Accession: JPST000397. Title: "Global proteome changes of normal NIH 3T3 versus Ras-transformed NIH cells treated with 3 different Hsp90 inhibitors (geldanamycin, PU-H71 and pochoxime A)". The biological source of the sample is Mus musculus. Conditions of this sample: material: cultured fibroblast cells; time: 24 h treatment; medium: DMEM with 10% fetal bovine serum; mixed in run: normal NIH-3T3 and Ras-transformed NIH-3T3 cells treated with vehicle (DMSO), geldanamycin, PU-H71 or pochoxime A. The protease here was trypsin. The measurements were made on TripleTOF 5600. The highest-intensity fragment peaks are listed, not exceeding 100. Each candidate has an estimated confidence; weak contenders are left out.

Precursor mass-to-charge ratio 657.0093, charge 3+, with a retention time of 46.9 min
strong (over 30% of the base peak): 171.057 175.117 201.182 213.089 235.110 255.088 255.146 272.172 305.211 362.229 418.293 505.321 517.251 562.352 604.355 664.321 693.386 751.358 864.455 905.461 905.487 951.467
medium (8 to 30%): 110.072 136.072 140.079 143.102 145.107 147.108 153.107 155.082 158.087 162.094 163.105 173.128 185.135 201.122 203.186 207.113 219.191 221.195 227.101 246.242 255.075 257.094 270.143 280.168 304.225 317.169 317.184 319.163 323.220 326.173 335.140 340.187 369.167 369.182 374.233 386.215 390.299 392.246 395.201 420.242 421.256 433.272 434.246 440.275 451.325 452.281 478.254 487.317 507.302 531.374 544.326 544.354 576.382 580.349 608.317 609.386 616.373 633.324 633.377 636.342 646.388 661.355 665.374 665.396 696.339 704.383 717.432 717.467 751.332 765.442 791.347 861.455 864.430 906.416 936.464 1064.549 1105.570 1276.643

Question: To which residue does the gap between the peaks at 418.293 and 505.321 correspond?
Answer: A gap of 87.028 fits serine (S), residue mass 87.032.

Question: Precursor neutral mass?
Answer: 1968.006 Da, which is the difference m/z − 1.00728 multiplied by 3.

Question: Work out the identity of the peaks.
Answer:
175.117 y1
272.172 y2
386.215 y3
517.251 y4
664.321 y5
751.358 y6
864.430 y7
951.467 y8
1064.549 y9
1276.643 y11
418.293 b1
505.321 b2
562.352 b3
693.386 b4
905.461 b6
1105.570 b8
255.146 y2-NH3
369.182 y3-NH3
487.317 b2-H2O
544.326 b3-H2O
390.299 a1
665.396 a4
305.211 whole tag

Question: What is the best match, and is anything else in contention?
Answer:
1) [iTRAQ8plex]-LSGMPDLSLSFMNPR [very high]

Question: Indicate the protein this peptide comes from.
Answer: AP-3 complex subunit mu-1 (Ap3m1, Q9JKC8), residues 212 to 226.

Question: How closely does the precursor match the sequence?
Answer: The mass error is -2.8 ppm, as the calculated m/z is 657.0111.

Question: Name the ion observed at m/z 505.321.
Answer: m/z 505.321 is assigned as b2, that is, the first 2 residues (LS), charge 1+.